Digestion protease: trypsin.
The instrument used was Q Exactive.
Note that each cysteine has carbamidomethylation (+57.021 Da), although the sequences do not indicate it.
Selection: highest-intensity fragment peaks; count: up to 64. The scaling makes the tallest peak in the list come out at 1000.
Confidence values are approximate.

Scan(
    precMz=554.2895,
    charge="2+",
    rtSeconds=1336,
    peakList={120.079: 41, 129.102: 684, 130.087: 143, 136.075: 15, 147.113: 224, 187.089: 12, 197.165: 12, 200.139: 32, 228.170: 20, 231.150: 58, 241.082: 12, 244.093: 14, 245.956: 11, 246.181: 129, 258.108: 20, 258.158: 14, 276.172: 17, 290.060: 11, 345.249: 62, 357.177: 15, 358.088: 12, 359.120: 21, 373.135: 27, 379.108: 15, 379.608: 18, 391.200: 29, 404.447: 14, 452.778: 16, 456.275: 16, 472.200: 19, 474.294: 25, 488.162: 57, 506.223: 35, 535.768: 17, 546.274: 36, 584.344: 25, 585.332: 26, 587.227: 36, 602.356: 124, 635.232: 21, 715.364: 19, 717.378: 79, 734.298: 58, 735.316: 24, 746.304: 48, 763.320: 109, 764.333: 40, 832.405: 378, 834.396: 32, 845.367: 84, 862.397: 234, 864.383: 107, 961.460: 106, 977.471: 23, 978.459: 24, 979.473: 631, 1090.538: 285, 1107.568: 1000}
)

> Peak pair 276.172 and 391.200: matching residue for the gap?
That is a gap of 115.028, so it matches aspartate (D) (residue mass 115.027).

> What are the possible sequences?
* KFDDQEVVK (99%)

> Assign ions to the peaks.
120.079,Imm-F
129.102,y1-H2O+
130.087,y1-NH3+
147.113,y1+
228.170,y2-H2O+
244.093,internal DQ
246.181,y2+
258.108,internal QE
258.158,b2-H2O+
276.172,b2+
345.249,y3+
357.177,internal QEV
359.120,internal DDQ
373.135,internal DQE
391.200,b3+
456.275,y4-H2O+
474.294,y4+
488.162,internal DDQE
506.223,b4+
584.344,y5-H2O+
585.332,y5-NH3+
602.356,y5+
717.378,y6+
746.304,b6-NH3+
763.320,b6+
832.405,y7+
834.396,a7+
845.367,b7-NH3+
862.397,b7+
961.460,b8+
979.473,y8+
1107.568,prec+

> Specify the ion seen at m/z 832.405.
That peak, m/z 832.405, is y7+: the last 7 residues (DDQEVVK), charge 1+.

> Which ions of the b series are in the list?
b2, b3, b4, b6, b7 and b8.